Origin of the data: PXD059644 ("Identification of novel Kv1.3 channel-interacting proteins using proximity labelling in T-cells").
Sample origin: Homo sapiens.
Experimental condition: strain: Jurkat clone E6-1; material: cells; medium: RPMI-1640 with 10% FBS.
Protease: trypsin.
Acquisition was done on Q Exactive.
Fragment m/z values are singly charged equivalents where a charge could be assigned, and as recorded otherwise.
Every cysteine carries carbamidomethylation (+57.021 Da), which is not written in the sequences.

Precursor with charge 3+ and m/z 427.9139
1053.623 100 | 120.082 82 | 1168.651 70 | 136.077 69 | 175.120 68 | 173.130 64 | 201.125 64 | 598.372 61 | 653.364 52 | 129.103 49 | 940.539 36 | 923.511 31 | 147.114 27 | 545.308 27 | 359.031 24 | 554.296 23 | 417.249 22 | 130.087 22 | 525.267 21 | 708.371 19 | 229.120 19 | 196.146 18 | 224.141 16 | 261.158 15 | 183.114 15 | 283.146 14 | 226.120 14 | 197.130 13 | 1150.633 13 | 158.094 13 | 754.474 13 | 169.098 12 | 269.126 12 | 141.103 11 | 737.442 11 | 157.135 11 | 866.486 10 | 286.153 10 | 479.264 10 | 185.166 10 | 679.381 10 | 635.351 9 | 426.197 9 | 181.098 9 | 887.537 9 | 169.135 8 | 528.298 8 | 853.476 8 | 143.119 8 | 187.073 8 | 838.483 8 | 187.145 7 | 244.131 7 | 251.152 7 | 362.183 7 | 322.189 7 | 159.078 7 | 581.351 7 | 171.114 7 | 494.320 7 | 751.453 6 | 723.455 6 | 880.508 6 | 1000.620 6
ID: IDLGERPVVQR - high
Calculated mass: 1280.7201 Da
Precursor error: -0.2 ppm
Bond coverage: 6 of 10
Protein: TBC1 domain family member 15 (TBC1D15, Q8TC07)
Position in protein: 303-313
Order not shown by the fragments: G4-E5, P7-Q10
Peak labels: 143.12: int LG-CO | 158.09: y1-NH3+ | 159.08: int GE-CO | 169.14: int PV-CO | 171.11: int LG | 175.12: y1+ | 187.07: int GE | 197.13: int PV | 201.13: a2+ | 229.12: b2+ | 286.15: y2-NH3+ | 545.31: b10-H2O++ | 598.37: y5+ | 737.44: y6-NH3+ | 754.47: y6+ | 866.49: y7-NH3+ | 923.51: y8-NH3+ | 940.54: y8+ | 1053.62: y9+ | 1150.63: y10-H2O+ | 1168.65: y10+